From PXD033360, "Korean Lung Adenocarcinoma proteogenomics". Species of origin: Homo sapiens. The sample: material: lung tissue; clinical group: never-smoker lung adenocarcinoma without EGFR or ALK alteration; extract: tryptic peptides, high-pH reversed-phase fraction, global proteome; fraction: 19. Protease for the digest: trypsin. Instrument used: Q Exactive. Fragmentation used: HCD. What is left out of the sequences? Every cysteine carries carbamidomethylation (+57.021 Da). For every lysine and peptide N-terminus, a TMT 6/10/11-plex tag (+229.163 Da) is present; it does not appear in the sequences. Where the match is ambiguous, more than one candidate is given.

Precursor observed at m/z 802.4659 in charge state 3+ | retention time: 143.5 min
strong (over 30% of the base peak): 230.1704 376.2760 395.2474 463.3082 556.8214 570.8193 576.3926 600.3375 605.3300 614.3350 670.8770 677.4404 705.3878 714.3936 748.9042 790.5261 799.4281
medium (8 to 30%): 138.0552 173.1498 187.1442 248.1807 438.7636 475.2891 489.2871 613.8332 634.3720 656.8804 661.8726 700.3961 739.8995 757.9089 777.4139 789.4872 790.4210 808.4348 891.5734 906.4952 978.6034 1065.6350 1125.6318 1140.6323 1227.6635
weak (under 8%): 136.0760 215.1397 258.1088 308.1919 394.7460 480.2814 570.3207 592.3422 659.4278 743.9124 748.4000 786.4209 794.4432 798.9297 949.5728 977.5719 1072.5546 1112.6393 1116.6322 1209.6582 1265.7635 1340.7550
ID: SKDSTYSLSSTLTLSK
Confidence: confident, 99%
PTMs: only the fixed ones
Chemical formula: C97[13C]12H184N21[15N]3O35
Calculated mass: 2404.3670 Da
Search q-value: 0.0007
Peptide ends: one end was not made by the enzyme
Fragment annotation:
136.08,Imm-Y
187.14,internal TL-CO
215.14,internal TL
230.17,intact tag
376.28,y1
395.25,b3++
438.76,b4++
463.31,y2
480.28,b5-H2O++
489.29,b5++
570.82,b6++
576.39,y3
605.33,b7-H2O++
614.34,b7++
659.43,y4-H2O
661.87,b8-H2O++
670.88,b8++
677.44,y4
705.39,b9-H2O++
714.39,b9++
748.90,b10-H2O++
757.91,b10++
789.49,b3
790.53,y5
799.43,b11-H2O++
808.43,b11++
891.57,y6
906.50,b13-H2O++
949.57,a5
977.57,b5
978.60,y7
1065.64,y8
1112.64,a6
1140.63,b6
1209.66,b7-H2O
1227.66,b7
1265.76,y10
1340.76,b8